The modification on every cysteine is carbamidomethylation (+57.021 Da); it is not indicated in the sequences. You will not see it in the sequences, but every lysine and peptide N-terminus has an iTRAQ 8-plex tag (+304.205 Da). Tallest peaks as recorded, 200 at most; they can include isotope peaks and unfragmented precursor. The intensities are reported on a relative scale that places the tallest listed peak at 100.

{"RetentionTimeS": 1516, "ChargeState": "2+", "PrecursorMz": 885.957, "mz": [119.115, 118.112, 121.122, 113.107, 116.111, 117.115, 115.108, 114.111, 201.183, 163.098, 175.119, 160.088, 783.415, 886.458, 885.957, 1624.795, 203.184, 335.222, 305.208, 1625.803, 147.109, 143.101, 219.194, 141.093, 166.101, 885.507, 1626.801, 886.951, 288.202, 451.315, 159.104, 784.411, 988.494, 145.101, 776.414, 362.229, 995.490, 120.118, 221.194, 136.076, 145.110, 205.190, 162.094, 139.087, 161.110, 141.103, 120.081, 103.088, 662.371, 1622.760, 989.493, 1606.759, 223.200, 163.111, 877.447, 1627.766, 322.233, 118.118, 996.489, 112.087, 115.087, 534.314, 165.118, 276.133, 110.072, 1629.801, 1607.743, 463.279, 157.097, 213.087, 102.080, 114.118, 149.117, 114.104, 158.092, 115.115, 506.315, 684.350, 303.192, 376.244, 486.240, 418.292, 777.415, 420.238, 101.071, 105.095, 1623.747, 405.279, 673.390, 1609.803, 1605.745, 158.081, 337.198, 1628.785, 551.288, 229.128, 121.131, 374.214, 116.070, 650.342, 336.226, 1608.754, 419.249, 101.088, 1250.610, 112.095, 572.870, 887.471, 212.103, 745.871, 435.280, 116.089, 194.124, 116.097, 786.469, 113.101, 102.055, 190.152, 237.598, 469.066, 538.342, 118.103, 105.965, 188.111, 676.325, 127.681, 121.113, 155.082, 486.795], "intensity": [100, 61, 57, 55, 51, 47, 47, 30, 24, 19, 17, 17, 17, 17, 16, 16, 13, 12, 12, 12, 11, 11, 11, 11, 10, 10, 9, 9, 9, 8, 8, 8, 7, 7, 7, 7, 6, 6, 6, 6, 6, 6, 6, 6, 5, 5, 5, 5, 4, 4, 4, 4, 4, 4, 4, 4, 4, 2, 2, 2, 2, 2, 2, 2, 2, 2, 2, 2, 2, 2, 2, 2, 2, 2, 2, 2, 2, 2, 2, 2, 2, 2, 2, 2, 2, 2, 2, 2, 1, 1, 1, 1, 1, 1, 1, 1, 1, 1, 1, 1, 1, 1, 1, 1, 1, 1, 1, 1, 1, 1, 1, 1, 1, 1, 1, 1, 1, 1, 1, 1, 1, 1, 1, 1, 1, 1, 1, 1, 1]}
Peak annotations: y(1) +R = 175.119; y(3) +QA = 374.214; y(5) +YF = 684.350; y(6) +V = 783.415; y(8) +PD = 995.490; b(1) +G = 362.229; b(2) +T = 463.279; b(3) +A = 534.314; b(4) +Q = 662.371; b(5) +N = 776.414; b(7) +PD = 988.494; b(9) +VY = 1250.610; y(1)-NH3 = 158.092; y(2)-NH3 = 229.128; a(2) = 435.280; a(3) = 506.315; precursor-NH3++ = 877.447; precursor++ = 885.957; Q immonium = 101.071; R-NH3 immonium = 112.087; Y immonium = 136.076; tag reporter = 113.101; tag reporter = 113.107; tag reporter = 114.104; tag reporter = 114.111; tag reporter = 114.118; tag reporter = 115.108; tag reporter = 115.115; tag reporter = 116.111; tag reporter = 117.115; tag reporter = 118.103; tag reporter = 118.112; tag reporter = 118.118; tag reporter = 119.115; tag reporter = 120.118; tag reporter = 121.113; tag reporter = 121.122; b(5) isotope = 777.415; y(6) isotope = 784.411; precursor++ isotope = 886.458; b(7) isotope = 989.493; y(8) isotope = 996.489
What it could be:
#1 GTAQNPDVYFQAR (99%)
Chemical formula: C71[13C]7H119N22[15N]O24 | Calculated mass: 1769.9004 Da | Intensity explained: 61% | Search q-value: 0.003 | Protein's organism: Microcystis aeruginosa | Neutral mass: 1769.899 Da | Order not fixed by the main ion series: P6-D7, Q11-A12

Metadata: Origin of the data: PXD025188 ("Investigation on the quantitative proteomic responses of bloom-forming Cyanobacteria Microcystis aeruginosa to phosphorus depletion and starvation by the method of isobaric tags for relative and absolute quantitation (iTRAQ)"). Derived from Microcystis aeruginosa. Enzyme used for proteolysis: trypsin. Precursors were fragmented using HCD; instrument: Q Exactive HF.